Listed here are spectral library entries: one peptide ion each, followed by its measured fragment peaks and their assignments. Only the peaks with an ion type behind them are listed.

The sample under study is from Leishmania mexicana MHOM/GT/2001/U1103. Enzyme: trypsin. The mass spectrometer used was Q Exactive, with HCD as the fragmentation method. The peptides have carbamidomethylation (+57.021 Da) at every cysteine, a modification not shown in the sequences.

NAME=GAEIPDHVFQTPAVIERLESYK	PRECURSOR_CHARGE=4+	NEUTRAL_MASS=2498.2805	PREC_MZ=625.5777
Ion m/z	Int.	Ion
230.114	18	a3
258.108	76	b3
268.166	15	int(PAV)
310.176	17	y2
350.146	96	int(PDH)
352.160	17	int(DHV)
377.181	12	int(FQT)
397.208	22	y3
449.214	47	int(PDHV)
596.283	23	int(PDHVF)
652.864	39	y11²⁺
673.332	11	b13-H2O²⁺
703.385	9	y12²⁺
724.338	17	int(PDHVFQ)
795.436	17	y6
840.951	15	y14²⁺
924.474	28	y7
1020.544	11	y8-NH3
1037.563	49	y8
1136.629	35	y9
1207.665	29	y10
1304.722	100	y11
1405.762	21	y12
1680.891	10	y14
Assignment confidence: very strong

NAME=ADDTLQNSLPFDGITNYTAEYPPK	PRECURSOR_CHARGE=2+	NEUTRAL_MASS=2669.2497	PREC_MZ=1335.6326
Ion m/z	Int.	Ion
187.072	4	b2
187.145	6	int(TL-CO)
199.070	4	int(DT-H2O)
215.139	5	int(TL)
217.082	9	int(DT)
226.155	4	y2-H2O
242.149	5	int(LQ)
243.109	9	int(QN)
244.165	27	y2
302.098	10	b3
312.129	9	int(QNS-H2O)
314.097	6	int(DDT-H2O)
323.206	5	y3-H2O
330.140	5	int(QNS)
332.107	13	int(DDT)
341.218	100	y3
360.155	14	int(PFD)
385.136	28	b4-H2O
403.146	32	b4
417.176	12	int(PFDG)
443.222	5	int(LQNS)
488.233	9	a5
498.220	15	b5-H2O
504.282	17	y4
516.231	16	b5
530.258	12	int(PFDGI)
626.283	4	b6-H2O
631.307	5	int(PFDGIT)
644.279	4	b6
704.360	10	y6
741.305	4	b7-NH3
805.401	11	y7
828.338	4	b8-NH3
845.364	12	b8
968.468	4	y8
1183.557	10	y10
1353.657	17	y12
1694.794	4	y15-H2O
1712.830	39	y15
Assignment confidence: very strong

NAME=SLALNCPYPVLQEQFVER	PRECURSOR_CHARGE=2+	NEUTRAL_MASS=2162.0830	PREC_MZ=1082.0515
Ion m/z	Int.	Ion
185.128	9	int(LA)
197.129	7	int(PV)
201.123	44	b2
228.134	9	int(LN)
233.128	11	int(PY-CO)
242.150	3	int(LQ)
247.086	3	int(NC-CO)
254.150	5	b3-H2O
261.123	8	int(PY)
272.160	48	b3
275.080	16	int(NC)
299.171	8	int(ALN)
304.161	7	y2
310.212	5	int(PVL)
358.178	4	int(PYP)
367.234	3	b4-H2O
372.133	4	int(NCP)
385.245	6	b4
386.203	6	y3-NH3
388.166	6	int(LNC)
403.229	7	y3
421.153	13	int(CPY)
438.271	7	int(PVLQ)
457.245	5	int(PYPV)
459.201	5	int(ALNC)
481.275	4	b5-H2O
482.263	6	b5-NH3
499.292	4	b5
550.296	9	y4
622.834	3	y10²⁺
659.319	6	b6
661.331	4	y5-NH3
678.354	17	y5
695.373	5	int(PVLQEQ)
807.398	11	y6
918.431	4	y7-NH3
935.455	16	y7
1048.543	27	y8
1147.610	7	y9
1227.640	6	y10-NH3
1244.663	81	y10
1407.727	14	y11
1487.749	6	y12-NH3
1504.778	100	y12
1647.795	3	y13-NH3
1664.815	21	y13
1778.857	15	y14
Assignment confidence: very strong

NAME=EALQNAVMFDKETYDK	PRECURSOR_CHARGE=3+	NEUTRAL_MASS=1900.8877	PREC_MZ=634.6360
Ion m/z	Int.	Ion
183.077	35	b2-H2O
186.088	41	int(NA)
201.087	51	b2
203.122	19	int(VM-CO)
231.115	7	int(VM)
242.149	36	int(LQ)
243.109	23	int(QN)
244.130	24	y2-H2O
262.139	48	y2
285.155	39	int(NAV)
296.161	31	b3-H2O
313.187	15	int(ALQ)
314.144	25	int(QNA)
356.191	7	int(LQN)
391.197	7	int(FDK)
394.144	7	int(MFD)
425.201	28	y3
520.242	12	int(FDKE)
522.240	13	int(MFDK)
523.246	21	y8²⁺
526.250	50	y4
588.765	20	y9²⁺
609.298	21	b6-H2O
637.284	38	y5-H2O
655.293	44	y5
783.390	62	y6
880.400	7	y7-H2O
898.412	63	y7
1027.467	16	y8-H2O
1045.480	100	y8
1158.510	14	y9-H2O
1176.526	97	y9
1275.592	26	y10
Assignment confidence: very strong

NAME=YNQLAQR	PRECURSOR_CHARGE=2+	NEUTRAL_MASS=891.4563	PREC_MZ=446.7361
Ion m/z	Int.	Ion
200.103	17	int(AQ)
243.109	21	int(NQ)
250.118	7	a2
261.087	21	b2-NH3
278.113	23	b2
286.151	27	y2-NH3
303.178	28	y2
313.187	7	int(QLA)
356.194	8	int(NQL)
357.188	20	y3-NH3
374.214	100	y3
389.145	11	b3-NH3
406.172	6	b3
470.272	5	y4-NH3
487.299	67	y4
598.330	32	y5-NH3
615.357	67	y5
712.374	27	y6-NH3
729.400	63	y6
Assignment confidence: very strong